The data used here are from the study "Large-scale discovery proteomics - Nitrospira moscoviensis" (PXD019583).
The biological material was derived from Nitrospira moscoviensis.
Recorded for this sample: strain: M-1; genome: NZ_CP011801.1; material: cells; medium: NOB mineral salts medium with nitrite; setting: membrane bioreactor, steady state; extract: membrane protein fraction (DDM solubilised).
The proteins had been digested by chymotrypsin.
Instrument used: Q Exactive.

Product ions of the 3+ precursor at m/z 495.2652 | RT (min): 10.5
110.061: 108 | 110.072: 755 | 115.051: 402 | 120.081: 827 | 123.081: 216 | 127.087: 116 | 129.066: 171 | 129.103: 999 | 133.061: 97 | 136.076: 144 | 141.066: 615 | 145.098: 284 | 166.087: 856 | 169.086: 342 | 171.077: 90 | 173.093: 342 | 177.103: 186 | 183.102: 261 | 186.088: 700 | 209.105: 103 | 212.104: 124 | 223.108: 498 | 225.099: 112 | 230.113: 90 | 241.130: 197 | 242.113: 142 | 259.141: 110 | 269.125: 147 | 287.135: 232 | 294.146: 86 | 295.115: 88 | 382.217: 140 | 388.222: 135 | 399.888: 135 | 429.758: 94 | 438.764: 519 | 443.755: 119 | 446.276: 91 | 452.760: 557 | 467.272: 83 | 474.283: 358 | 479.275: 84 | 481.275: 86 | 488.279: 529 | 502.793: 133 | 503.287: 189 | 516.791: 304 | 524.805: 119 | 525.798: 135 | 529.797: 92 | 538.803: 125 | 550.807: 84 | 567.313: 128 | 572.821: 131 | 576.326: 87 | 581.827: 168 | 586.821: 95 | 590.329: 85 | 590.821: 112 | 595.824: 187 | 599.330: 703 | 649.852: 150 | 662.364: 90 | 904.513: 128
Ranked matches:
  GGATPNKRLASHAGF (0.99)
Molecular formula: C64H102N22O19; Calculated mass: 1482.7692 Da; Protein match: Putative Vitamin B12 transporter BtuB (NITMOv2_1830, A0A0K2GBC1); Protein positions: 388-402; Taxon: Nitrospira moscoviensis; Residues whose order the peaks leave open: N6-H12
Fragment annotation: 166.087 [y1] | 120.081 [immonium F] | 110.072 [immonium H] | 599.330 [y11(2+)] | 186.088 [b3] | 223.108 [y2] | 115.051 [b2] | 287.135 [b4] | 595.824 [b12(2+)] | 649.852 [y12(2+)] | 269.125 [b4-H2O] | 212.104 [internal GAT-H2O] | 590.821 [y11-NH3(2+)] | 259.141 [a4] | 586.821 [b12-H2O(2+)] | 230.113 [internal GAT] | 294.146 [y3] | 590.329 [y11-H2O(2+)] | 550.807 [y10(2+)]